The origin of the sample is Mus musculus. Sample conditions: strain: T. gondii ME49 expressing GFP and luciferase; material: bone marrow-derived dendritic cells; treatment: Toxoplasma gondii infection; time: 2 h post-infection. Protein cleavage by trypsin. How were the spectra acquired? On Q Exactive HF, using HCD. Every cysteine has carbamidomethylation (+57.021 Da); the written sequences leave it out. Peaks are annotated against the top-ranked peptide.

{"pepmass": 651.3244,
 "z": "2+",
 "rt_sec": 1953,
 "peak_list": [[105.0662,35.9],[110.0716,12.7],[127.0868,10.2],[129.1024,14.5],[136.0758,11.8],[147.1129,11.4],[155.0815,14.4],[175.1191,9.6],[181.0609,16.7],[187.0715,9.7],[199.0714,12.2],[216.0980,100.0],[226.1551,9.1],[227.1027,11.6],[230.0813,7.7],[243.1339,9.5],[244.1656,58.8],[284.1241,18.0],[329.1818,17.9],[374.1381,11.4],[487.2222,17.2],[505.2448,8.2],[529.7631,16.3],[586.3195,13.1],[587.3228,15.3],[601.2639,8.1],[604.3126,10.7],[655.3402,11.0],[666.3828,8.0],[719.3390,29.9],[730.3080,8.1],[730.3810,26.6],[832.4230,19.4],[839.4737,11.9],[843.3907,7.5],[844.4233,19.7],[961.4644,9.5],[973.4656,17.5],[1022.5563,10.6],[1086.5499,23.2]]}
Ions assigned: y1 (147.1129), y2 (244.1656), y6 (730.3810), y7 (844.4233), y8 (973.4656), y9 (1086.5499), b2 (216.0980), b3 (329.1818), y1-H2O (129.1024), y2-H2O (226.1551), y6-CH4SO (666.3828), y9-CH4SO (1022.5563), b2-NH3 (199.0714), internal LE (243.1339), internal PM(+15.99)E (374.1381), internal PM(+15.99)EI (487.2222)
Assignment: SQLENPM(+15.99)EIPK, 99%
Modifications: oxidation on M7 | Elemental formula: C55H92N14O20S | Share of listed intensity explained: 53% | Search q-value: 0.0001 | Protein: Type II inositol 1,4,5-trisphosphate 5-phosphatase (Inpp5b, Q8K337) | Residues: 821-831 | Protein's organism: Mus musculus | Measured neutral mass: 1300.634 Da
Probably co-isolated: GEGPELDVNM(+15.99)PK [z=2] - b2 (187.0715), y4 (505.2448), y5 (604.3126), y6 (719.3390), y7 (832.4230), y8 (961.4644)